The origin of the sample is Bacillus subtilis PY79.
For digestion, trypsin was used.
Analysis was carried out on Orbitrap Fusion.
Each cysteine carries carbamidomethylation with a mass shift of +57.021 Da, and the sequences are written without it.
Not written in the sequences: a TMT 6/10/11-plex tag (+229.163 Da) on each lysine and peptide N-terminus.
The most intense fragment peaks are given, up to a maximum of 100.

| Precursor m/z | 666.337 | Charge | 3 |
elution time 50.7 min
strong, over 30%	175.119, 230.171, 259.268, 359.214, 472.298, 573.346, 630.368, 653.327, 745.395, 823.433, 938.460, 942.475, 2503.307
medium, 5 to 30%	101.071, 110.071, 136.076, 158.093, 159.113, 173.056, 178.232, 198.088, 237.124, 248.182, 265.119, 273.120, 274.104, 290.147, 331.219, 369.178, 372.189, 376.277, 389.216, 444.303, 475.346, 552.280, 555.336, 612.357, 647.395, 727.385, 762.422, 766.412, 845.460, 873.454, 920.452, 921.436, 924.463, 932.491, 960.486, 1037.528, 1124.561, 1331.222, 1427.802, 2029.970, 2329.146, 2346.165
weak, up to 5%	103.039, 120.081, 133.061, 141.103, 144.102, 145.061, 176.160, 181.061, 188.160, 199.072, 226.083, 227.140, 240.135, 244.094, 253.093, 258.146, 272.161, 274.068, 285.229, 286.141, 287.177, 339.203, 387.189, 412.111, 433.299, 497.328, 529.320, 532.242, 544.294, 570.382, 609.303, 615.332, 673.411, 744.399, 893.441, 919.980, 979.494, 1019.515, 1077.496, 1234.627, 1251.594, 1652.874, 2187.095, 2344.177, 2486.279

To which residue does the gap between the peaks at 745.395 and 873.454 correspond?
The spacing comes out at 128.059. That corresponds to glutamine (Q), residue mass 128.059.

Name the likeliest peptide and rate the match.
#1 EITGDQSVN(+0.98)GITYVDR	very high, 99%

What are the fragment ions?
101.071 is immonium Q; 136.076 is immonium Y; 145.061 is internal-GD-28; 158.093 is y1-17; 173.056 is internal-GD; 175.119 is y1; 230.171 is tag ion; 237.124 is internal-TY-28; 244.094 is internal-DQ; 265.119 is internal-TY; 272.161 is internal-ITG; 273.120 is y2-17; 274.104 is internal-TGD; 286.141 is internal-N(+0.98)GI; 290.147 is y2; 331.219 is a1; 359.214 is b1; 372.189 is y3-17; 387.189 is internal-ITGD; 389.216 is y3; 444.303 is a2; 472.298 is b2; 552.280 is y4; 555.336 is b3-18; 573.346 is b3; 612.357 is b4-18; 630.368 is b4; 653.327 is y5; 727.385 is b5-18; 745.395 is b5; 766.412 is y6; 823.433 is y7; 845.460 is a6; 873.454 is b6; 920.452 is y8-18; 921.436 is y8-17; 932.491 is a7; 938.460 is y8; 942.475 is b7-18; 960.486 is b7; 1019.515 is y9-18; 1037.528 is y9; 1124.561 is y10

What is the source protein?
NADH dehydrogenase (ahpF, P42974), residues 408 to 423.

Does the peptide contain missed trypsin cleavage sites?
Zero.